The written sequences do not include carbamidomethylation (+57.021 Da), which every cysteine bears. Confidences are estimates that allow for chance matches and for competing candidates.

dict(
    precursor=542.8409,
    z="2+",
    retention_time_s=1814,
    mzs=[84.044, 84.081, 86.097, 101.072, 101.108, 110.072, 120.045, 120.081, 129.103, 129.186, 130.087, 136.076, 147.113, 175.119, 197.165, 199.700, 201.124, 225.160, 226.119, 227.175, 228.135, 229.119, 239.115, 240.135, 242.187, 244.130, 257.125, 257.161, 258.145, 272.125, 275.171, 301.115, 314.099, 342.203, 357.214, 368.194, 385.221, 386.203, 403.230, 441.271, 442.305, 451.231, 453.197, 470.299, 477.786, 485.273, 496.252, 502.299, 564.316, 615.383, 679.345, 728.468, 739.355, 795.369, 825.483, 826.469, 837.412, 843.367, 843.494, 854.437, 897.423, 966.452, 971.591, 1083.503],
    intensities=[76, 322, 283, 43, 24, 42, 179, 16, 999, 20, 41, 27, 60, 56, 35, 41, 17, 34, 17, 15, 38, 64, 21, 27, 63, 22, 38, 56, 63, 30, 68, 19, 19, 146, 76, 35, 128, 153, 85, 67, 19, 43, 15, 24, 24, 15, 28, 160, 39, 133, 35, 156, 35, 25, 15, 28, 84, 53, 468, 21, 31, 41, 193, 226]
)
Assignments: 147.113 -> y1; 275.171 -> y2; 403.230 -> y3; 502.299 -> y4; 615.383 -> y5; 728.468 -> y6; 843.494 -> y7; 971.591 -> y8; 242.187 -> b2; 357.214 -> b3; 470.299 -> b4; 129.103 -> y1-H2O; 130.087 -> y1-NH3; 257.161 -> y2-H2O; 258.145 -> y2-NH3; 385.221 -> y3-H2O; 386.203 -> y3-NH3; 485.273 -> y4-NH3; 825.483 -> y7-H2O; 826.469 -> y7-NH3; 477.786 -> y8-NH3^2+; 225.160 -> b2-NH3; 442.305 -> a4; 342.203 -> internal DLL; 441.271 -> internal DLLV; 84.044 -> Q-NH3 immonium; 84.081 -> K-NH3 immonium; 86.097 -> L/I immonium; 101.072 -> Q immonium; 101.108 -> K immonium
Rank 1: LKDLLVQQK
Reliability: 99%
Alternatives: none close
Modified residues: none; Chemical formula: C49H89N13O14; Monoisotopic mass: 1083.6652 Da; Error: +1.9 ppm; Explained intensity: 73%; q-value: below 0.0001; Protein: Peptidase M16 (FUT82_13050, A0A0B7GR12); Neutral mass: 1083.667 Da; Order taken from the database: none

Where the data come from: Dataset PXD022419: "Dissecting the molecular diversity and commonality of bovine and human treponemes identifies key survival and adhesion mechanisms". The protease here was trypsin. Acquisition was done on Q Exactive.